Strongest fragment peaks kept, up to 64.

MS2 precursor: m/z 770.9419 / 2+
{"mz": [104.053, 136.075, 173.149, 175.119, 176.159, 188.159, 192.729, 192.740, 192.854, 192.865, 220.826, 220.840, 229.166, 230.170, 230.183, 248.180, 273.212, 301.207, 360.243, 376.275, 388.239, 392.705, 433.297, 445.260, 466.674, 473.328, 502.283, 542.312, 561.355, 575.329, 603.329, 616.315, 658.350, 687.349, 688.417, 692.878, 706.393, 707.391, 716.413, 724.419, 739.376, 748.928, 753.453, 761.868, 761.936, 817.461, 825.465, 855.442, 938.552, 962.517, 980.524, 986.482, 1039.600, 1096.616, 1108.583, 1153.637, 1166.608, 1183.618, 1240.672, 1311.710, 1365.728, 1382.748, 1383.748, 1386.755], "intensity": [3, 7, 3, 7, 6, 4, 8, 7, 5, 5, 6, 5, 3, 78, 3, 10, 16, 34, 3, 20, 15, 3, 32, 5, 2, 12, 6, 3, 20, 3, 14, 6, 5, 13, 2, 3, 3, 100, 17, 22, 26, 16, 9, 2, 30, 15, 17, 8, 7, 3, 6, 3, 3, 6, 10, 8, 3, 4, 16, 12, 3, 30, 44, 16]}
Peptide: (+229.16)-ASGGTLTYQGK(+229.16)
Confidence: high
Mods: a TMT 6/10/11-plex tag on the N-terminus and a TMT 6/10/11-plex tag on K11 | Calculated monoisotopic mass: 1539.8663 Da | Intensity explained: 63% | Bond coverage: 10 of 10 | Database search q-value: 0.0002 | Neutral mass: 1539.869 Da | Order not shown by the fragments: none
Peak assignments: 136.08 -> imm Y, 230.17 -> tag ion, 273.21 -> a1, 301.21 -> b1, 360.24 -> a2, 376.28 -> y1, 388.24 -> b2, 433.30 -> y2, 445.26 -> b3, 502.28 -> b4, 561.36 -> y3, 603.33 -> b5, 688.42 -> a6, 707.39 -> y4-NH3, 716.41 -> b6, 724.42 -> y4, 761.94 -> precursor-H2O^2, 817.46 -> b7, 825.47 -> y5, 938.55 -> y6, 962.52 -> b8-H2O, 980.52 -> b8, 1039.60 -> y7, 1096.62 -> y8, 1108.58 -> b9, 1153.64 -> y9, 1240.67 -> y10

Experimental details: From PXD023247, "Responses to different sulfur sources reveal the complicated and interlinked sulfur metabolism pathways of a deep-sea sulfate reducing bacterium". The sample was prepared from Oceanidesulfovibrio marinus. Proteins were cut into peptides with trypsin. Fragmentation was carried out by HCD, with Q Exactive Plus as the instrument.